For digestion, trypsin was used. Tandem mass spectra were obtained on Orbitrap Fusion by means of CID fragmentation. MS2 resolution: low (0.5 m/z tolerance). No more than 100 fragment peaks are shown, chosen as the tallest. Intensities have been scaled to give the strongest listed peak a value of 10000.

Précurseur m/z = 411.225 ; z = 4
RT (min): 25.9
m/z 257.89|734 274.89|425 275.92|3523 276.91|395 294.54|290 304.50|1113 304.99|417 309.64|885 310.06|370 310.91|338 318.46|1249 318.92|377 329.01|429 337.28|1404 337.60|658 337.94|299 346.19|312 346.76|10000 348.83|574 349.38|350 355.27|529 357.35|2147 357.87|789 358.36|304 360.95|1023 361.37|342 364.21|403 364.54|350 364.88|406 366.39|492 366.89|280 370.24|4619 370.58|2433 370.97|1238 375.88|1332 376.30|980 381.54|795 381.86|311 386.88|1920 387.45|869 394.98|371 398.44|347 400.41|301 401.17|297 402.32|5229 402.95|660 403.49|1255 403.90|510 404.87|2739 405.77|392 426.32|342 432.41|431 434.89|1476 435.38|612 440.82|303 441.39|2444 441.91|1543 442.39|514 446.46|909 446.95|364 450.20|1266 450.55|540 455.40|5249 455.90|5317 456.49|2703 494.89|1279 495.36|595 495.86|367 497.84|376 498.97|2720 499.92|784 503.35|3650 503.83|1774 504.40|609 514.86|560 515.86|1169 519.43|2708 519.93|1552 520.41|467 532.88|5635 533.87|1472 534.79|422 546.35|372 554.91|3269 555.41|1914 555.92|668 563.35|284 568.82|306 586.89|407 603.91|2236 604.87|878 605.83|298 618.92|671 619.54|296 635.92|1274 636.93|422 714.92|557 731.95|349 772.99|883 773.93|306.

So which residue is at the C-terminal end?
The residue is arginine (R).

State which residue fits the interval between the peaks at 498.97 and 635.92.
Taking the difference yields 136.95, in agreement with histidine (H), residue mass 137.06.

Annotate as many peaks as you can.
* 275.92 = y2
* 404.87 = y3
* 532.88 = y4
* 603.91 = y5
* 731.95 = y6
* 434.89 = y7^2+
* 503.35 = y8^2+
* 441.91 = b2
* 498.97 = b3
* 635.92 = b4
* 318.46 = b4^2+
* 772.99 = b5
* 455.40 = b6^2+
* 519.43 = b7^2+
* 346.76 = b7^3+
* 554.91 = b8^2+
* 370.24 = b8^3+
* 386.88 = y3-H2O or b5^2+
* 405.77 = y3 isotope
* 499.92 = b3 isotope
* 533.87 = y4 isotope
* 604.87 = y5 isotope
* 636.93 = b4 isotope
* 773.93 = b5 isotope

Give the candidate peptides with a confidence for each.
(tmt)-VLGHHHQAQETR (98%)

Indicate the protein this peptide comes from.
ADAMTS-like protein 5 (ADAMTSL5, Q6ZMM2), residues 387 to 398.

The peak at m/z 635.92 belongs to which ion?
Identity of m/z 635.92: b4 - the first 4 residues (VLGH), charge 1+.

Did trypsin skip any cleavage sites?
None present.